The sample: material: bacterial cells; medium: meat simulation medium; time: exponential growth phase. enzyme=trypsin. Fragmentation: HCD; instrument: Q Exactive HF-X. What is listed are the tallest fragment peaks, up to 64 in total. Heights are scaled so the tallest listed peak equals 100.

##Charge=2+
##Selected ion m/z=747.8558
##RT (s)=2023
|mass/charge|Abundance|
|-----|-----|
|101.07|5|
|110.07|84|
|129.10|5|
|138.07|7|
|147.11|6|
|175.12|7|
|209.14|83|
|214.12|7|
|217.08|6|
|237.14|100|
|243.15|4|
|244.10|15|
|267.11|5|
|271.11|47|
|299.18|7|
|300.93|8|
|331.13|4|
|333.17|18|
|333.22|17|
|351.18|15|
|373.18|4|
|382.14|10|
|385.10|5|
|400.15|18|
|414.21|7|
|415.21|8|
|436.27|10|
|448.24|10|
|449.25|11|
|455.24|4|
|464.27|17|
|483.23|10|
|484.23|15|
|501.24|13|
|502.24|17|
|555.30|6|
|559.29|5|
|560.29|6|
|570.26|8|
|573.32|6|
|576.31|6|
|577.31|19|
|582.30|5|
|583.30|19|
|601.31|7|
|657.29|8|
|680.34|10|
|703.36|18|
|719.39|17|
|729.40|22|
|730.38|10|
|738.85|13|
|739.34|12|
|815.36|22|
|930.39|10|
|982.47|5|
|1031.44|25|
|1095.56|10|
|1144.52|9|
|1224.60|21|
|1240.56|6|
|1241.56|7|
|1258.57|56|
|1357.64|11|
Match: HVNITDGTSGIEHD (0.99)
Precursor error: +15.0 ppm
Share of listed intensity explained: 66%
Cleavages seen: 11 of 13
Stretches of unproven order: G7-T8, H13-D14
What each peak is:
| m/z | ion |
|---|---|
| 271.11 | y2 |
| 400.15 | y3 |
| 570.26 | y5 |
| 657.29 | y6 |
| 815.36 | y8 |
| 930.39 | y9 |
| 1031.44 | y10 |
| 1144.52 | y11 |
| 1258.57 | y12 |
| 1357.64 | y13 |
| 237.14 | b2 |
| 351.18 | b3 |
| 464.27 | b4 |
| 680.34 | b6 |
| 982.47 | b10 |
| 1095.56 | b11 |
| 1224.60 | b12 |
| 382.14 | y3-H2O |
| 1240.56 | y12-H2O |
| 333.17 | b3-H2O |
| 483.23 | b10-NH3++ |
| 209.14 | a2 |
| 436.27 | a4 |
| 738.85 | precursor-H2O++ |
| 739.34 | precursor-NH3++ |
| 214.12 | int(VN) |
| 267.11 | int(EH) |
| 110.07 | immonium H |
| 1241.56 | y12-H2O isotope |